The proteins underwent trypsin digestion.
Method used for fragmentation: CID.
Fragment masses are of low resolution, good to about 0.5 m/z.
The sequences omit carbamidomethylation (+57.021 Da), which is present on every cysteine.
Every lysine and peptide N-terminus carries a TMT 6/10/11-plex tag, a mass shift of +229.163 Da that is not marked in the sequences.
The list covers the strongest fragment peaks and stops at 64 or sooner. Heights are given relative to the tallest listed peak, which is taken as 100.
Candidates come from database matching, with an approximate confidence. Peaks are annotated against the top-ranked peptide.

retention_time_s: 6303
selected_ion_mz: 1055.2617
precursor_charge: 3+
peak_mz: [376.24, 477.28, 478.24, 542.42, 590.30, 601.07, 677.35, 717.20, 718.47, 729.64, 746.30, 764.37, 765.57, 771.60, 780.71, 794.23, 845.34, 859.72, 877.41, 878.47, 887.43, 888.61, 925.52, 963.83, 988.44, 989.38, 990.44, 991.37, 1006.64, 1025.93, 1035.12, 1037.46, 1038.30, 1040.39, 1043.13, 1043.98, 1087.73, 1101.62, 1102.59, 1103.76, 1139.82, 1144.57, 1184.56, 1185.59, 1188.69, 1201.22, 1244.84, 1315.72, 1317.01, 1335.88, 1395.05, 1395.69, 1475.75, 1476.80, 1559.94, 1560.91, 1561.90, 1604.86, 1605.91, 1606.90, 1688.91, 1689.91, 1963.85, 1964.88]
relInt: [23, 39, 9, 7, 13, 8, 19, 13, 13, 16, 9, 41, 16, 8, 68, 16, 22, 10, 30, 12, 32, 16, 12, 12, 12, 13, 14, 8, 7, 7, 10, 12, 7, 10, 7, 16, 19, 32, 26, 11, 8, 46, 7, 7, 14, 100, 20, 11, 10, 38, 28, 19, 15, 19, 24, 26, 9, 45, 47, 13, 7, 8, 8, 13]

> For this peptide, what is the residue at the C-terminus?
K, that is, lysine.

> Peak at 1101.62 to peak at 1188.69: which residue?
The peaks are 87.07 apart, matching serine (S) with residue mass 87.03.

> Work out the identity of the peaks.
y1: 376.24
y2: 477.28
y2 isotope: 478.24
y3: 590.30
y9++: 601.07
y4: 677.35
b5: 717.20
b13-H2O++: 729.64
y5-H2O or a6: 746.30
y5: 764.37
y5 isotope: 765.57
y12++: 780.71
y13++: 845.34
y6: 877.41
y6 isotope: 878.47
b7: 887.43
b7 isotope: 888.61
b8 or y16++: 988.44
y7: 990.44
y7 isotope: 991.37
b19++: 1087.73
b9: 1101.62
b9 isotope: 1102.59
b20++: 1144.57
b10: 1188.69
y10: 1315.72
b25++: 1395.05
b13: 1475.75
y12: 1559.94
y12 isotope: 1560.91
b14: 1604.86
b14 isotope: 1605.91
y13: 1688.91
y13 isotope: 1689.91
b17: 1963.85

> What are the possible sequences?
YGGPLGITISGTEEPFDPIIISSLTK
Assignment confidence: 99%

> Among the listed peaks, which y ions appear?
y1, y2, y3, y4, y5, y6, y7, y9, y10, y12 and y13.

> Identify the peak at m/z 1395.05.
Peak at m/z 1395.05, assigned b25++: the first 25 residues (YGGPLGITISGTEEPFDPIIISSLT), charge 2+.